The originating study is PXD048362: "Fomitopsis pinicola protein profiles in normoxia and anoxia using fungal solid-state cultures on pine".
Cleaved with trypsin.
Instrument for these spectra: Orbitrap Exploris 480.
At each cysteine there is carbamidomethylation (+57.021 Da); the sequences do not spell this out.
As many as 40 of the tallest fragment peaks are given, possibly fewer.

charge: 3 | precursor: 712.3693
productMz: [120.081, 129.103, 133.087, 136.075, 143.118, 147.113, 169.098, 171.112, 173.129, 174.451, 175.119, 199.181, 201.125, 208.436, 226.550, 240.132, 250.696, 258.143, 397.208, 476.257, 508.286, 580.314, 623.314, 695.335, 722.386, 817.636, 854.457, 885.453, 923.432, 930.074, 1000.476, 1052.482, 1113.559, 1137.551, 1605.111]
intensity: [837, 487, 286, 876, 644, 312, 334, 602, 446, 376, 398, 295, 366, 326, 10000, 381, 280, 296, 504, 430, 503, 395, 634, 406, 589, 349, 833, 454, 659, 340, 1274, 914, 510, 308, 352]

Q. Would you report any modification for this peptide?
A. No, there is none to report.

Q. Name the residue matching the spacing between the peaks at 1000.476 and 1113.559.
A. A difference of 113.083 is observed; it matches leucine or isoleucine (L/I), residue mass 113.084.

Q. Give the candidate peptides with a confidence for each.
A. GFIIHTGQPAIDYVDYAVR (confidence 0.98)

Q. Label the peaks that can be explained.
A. 1000.476 (y8) | 136.075 (immonium Y) | 120.081 (immonium F) | 854.457 (b8) | 623.314 (y5) | 722.386 (y6) | 1113.559 (y9) | 397.208 (internal PAID) | 508.286 (y4) | 885.453 (y7) | 476.257 (b9^2) | 175.119 (y1)